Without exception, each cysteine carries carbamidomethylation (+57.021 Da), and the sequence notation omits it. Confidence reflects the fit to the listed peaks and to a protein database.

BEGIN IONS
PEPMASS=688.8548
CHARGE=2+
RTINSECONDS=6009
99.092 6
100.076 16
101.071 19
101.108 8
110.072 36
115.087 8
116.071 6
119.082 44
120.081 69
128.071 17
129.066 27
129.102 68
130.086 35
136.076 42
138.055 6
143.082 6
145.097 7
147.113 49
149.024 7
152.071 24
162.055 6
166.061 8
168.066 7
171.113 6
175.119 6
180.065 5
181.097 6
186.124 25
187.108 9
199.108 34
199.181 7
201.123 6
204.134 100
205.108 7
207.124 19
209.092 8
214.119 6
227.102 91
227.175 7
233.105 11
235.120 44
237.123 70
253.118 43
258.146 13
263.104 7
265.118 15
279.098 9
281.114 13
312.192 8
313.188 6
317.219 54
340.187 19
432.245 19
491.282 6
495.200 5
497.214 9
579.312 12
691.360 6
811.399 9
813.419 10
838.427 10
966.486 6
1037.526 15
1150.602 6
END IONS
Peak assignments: y1 +K 147.113; y2 +G 204.134; y5 +STV 491.282; y7 +EA 691.360; y8 +F 838.427; y9 +Q 966.486; y10 +A 1037.526; y11 +I 1150.602; b2 +[+26.0157]-EA 227.102; b3 +I 340.187; y1-H2O 129.102; y1-NH3 130.086; y2-H2O 186.124; y2-NH3 187.108; b2-H2O 209.092; a1 128.071; a2 199.108; a3 312.192; TVG internal 258.146; IAQ internal 313.188; imm. Q 101.071; imm. K 101.108; imm. F 120.081
Possible identities:
- [+26.0157]-EAIAQFEASTVGK	good
PTMs: an acetaldehyde adduct on the N-terminus
Calculated monoisotopic mass: 1375.6983 Da
Bonds covered: 8 of 12
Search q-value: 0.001
Observed mass: 1375.695 Da
Residues whose order the peaks leave open: E1-A2, E7-A8, S9-V11

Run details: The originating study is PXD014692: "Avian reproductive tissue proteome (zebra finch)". Taxon: Taeniopygia guttata. The sample: run type: fraction series; extract: RIPA buffer protein extract, SDS-PAGE in-gel tryptic digest. Proteolysis was carried out with trypsin. Which instrument and fragmentation? Q Exactive and HCD.